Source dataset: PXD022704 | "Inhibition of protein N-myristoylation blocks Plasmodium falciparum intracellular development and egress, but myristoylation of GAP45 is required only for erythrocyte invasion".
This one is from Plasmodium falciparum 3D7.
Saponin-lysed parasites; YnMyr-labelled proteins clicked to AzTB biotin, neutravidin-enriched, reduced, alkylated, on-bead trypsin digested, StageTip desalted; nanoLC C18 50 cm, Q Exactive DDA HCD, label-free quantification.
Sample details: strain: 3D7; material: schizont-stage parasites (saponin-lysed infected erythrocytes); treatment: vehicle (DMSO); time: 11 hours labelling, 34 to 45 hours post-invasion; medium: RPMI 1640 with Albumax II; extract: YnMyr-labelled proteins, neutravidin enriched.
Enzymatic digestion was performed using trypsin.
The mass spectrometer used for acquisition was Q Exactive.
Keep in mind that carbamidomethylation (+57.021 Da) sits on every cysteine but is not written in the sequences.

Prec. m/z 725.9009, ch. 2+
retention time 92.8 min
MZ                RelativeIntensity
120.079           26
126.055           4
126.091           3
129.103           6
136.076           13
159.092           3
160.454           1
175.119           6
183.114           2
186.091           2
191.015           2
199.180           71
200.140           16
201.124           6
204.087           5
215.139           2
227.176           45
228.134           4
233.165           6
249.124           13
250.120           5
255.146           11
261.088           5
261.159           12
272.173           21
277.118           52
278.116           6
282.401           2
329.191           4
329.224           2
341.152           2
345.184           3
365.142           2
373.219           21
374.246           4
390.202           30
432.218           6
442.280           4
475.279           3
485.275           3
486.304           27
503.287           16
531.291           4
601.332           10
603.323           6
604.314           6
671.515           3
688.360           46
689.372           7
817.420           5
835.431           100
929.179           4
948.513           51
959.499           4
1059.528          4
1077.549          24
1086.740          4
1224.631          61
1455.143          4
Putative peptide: IIFELFSDITPR
How sure: 0.99
Modified residues: none
Calculated monoisotopic mass: 1449.7868 Da
Error: +0.3 ppm
Intensity explained: 81%
Bonds covered: 10 of 11
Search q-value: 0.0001
Organism: Plasmodium falciparum
Precursor neutral mass: 1449.787 Da
Residues the ladder does not order: none
Interpreted peaks: [(120.079, "imm(F)"), (175.119, "y1"), (199.180, "a2"), (215.139, "internal IT"), (227.176, "b2"), (233.165, "internal IF-28"), (249.124, "internal FE-28"), (255.146, "y2-17"), (261.159, "internal IF"), (272.173, "y2"), (277.118, "internal FE"), (373.219, "y3"), (374.246, "b3"), (390.202, "internal IFE"), (485.275, "b4-18"), (486.304, "y4"), (503.287, "b4"), (601.332, "y5"), (688.360, "y6"), (817.420, "y7-18"), (835.431, "y7"), (948.513, "y8"), (1077.549, "y9"), (1224.631, "y10")]